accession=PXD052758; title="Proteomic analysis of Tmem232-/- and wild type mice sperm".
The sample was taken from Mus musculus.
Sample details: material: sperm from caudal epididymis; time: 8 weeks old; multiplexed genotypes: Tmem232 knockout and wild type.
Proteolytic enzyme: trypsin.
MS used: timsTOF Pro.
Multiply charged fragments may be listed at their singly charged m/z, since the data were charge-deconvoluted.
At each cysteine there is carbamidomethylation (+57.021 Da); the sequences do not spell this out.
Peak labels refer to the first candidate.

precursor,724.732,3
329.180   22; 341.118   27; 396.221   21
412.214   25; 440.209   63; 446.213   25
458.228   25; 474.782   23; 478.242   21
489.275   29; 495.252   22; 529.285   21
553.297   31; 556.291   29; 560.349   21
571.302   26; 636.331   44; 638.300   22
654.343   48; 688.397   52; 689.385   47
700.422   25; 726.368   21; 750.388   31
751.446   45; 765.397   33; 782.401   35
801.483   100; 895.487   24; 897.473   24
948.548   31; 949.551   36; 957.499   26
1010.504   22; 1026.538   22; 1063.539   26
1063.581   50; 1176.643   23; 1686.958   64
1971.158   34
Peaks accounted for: 329.180 (LQS internal), 474.782 (y8++), 553.297 (PENVL internal), 560.349 (y5), 636.331 (b6-H2O), 654.343 (b6), 688.397 (y6), 750.388 (b7-NH3), 801.483 (y7), 948.548 (y8), 949.551 (y8 M+1), 1063.581 (y9), 1176.643 (y10)
Putative peptide: LTPENVLTQLDFLQSNLVK
Conf.: good
Competing matches: none close
Mods: none; Intensity explained: 39%; Bond coverage: 7 of 18; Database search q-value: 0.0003; Source protein: Fibrous sheath-interacting protein 2 (Fsip2, A2ARZ3); Protein positions: 6132-6150; Taxon: Mus musculus; Order not shown by the fragments: L1-V6, L7-Q9, S15-K19